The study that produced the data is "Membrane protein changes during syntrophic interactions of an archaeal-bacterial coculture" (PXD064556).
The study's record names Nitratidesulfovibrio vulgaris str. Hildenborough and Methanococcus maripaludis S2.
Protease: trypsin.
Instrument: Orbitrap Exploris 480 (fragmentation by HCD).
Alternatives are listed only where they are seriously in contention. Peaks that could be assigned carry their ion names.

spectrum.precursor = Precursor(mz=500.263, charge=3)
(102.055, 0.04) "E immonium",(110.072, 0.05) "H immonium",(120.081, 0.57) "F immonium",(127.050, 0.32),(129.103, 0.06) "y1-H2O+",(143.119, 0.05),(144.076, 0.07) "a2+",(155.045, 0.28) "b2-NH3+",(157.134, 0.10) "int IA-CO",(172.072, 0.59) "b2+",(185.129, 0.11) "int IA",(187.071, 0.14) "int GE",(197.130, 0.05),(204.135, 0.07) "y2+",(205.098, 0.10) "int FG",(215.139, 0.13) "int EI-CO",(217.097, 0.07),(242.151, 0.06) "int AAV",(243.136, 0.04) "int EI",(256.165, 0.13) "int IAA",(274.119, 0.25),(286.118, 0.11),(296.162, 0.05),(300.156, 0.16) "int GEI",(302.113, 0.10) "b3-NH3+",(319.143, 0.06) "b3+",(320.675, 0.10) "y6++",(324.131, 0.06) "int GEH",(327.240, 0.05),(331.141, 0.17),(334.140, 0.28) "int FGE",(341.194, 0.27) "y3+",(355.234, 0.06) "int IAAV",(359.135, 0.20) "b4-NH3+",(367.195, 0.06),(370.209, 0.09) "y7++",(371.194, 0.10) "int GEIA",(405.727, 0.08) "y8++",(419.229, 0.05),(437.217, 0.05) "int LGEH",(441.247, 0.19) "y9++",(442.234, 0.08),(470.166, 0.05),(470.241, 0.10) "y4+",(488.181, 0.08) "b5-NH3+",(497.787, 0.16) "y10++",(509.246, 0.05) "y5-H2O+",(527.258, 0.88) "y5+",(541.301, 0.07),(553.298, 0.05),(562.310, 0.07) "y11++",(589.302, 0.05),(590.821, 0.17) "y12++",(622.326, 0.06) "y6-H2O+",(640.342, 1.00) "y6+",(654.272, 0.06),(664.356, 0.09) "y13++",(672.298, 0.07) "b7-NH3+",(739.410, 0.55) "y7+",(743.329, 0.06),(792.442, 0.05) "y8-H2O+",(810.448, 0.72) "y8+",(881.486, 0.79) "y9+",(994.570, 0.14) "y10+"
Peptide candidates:
  GNFGEIAAVLGEHGK, near certain
Backbone bonds with an ion: 12 of 14 | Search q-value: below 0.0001 | Taxon: Methanococcus maripaludis | Precursor neutral mass: 1497.767 Da